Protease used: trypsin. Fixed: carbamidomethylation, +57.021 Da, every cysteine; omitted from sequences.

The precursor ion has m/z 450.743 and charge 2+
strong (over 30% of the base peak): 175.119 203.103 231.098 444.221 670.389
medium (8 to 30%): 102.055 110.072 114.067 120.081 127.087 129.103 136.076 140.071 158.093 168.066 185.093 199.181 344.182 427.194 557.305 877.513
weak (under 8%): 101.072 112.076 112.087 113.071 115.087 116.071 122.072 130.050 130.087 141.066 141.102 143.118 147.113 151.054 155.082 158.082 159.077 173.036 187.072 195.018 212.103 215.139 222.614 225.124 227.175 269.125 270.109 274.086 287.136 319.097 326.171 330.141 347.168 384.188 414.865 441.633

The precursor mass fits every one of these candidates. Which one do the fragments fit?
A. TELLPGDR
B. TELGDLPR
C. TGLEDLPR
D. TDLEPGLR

It is A, TELLPGDR. Matched fragment ions of the b and y series: 8 for A, 5 for B, 2 for C and 1 for D.

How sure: high
Peaks accounted for: 102.055 imm E, 112.087 imm R-NH3, 127.087 internal PG-CO, 155.082 internal PG, 158.093 y(1)-NH3, 175.119 y(1), 199.181 internal LL-CO, 203.103 a(2), 222.614 y(4) 2+, 227.175 internal LL, 231.098 b(2), 270.109 internal PGD, 326.171 b(3)-H2O, 330.141 y(3)-NH3, 344.182 b(3), 347.168 y(3), 427.194 y(4)-NH3, 444.221 y(4), 557.305 y(5), 670.389 y(6)